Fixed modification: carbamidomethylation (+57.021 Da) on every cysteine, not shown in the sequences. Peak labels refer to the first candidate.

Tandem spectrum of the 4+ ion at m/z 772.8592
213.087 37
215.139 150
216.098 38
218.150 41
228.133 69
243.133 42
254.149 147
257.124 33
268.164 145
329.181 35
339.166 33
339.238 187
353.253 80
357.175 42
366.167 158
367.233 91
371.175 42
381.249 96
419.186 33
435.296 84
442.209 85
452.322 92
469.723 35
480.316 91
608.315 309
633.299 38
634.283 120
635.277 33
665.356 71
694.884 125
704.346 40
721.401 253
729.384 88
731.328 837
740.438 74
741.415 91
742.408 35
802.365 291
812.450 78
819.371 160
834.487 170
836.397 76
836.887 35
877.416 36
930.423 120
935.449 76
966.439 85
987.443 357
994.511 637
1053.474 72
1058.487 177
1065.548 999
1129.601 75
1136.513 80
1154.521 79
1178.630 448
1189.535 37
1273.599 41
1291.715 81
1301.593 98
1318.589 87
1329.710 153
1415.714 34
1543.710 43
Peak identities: y3 at 419.186, y5 at 634.283, y6 at 731.328, y6^2 at 366.167, y7 at 802.365, y8 at 930.423, y9 at 987.443, y10 at 1058.487, y11 at 1189.535, b3 at 216.098, b7 at 704.346, b8 at 819.371, b9 at 966.439, b10 at 1053.474, b11 at 1154.521, b12 at 1301.593, b14 at 1543.710, b16^2 at 836.397, b11-18 at 1136.513, b17-17^2 at 877.416, a12 at 1273.599, internal AGV at 228.133, internal AGQ at 257.124, internal EAGV at 357.175
Possible identities:
* ASGRFGQDFSTFLEAGVEMAGQAPSQEDR - 99%
Calculated monoisotopic mass: 3087.3992 Da; Precursor error: +2.7 ppm; Bonds covered: 17 of 28; Protein's organism: Homo sapiens; Neutral mass: 3087.408 Da

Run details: The biological material was derived from Homo sapiens. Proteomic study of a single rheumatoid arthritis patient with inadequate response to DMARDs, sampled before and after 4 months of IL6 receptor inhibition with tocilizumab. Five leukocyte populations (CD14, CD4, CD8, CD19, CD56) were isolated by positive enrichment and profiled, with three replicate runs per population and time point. Enzymatic digestion was performed using trypsin. Fragmentation used: HCD.